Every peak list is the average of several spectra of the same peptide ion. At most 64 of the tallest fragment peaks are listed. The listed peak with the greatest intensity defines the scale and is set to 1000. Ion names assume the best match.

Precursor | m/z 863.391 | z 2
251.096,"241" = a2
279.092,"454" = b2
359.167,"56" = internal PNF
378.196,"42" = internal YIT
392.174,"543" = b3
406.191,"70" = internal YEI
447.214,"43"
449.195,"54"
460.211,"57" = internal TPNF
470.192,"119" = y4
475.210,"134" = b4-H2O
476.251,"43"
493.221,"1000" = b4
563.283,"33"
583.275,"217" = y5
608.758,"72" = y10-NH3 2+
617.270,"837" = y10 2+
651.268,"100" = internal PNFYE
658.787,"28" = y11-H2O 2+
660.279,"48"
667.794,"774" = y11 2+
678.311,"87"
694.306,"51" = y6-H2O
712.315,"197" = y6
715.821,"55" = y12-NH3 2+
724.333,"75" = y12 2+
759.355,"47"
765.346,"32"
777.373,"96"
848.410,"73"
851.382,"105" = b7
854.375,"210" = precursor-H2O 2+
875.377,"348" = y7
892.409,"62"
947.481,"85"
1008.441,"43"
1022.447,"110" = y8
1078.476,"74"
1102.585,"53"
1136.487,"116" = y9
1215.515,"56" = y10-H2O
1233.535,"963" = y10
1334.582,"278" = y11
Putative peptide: DYITPNFYEIQDAH
Probability correct: 0.99
Modified residues: none; Chemical formula: C79H108N18O26; Share of listed intensity explained: 89%

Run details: Species sampled: Zea mays. Note that fragmentation was by CID.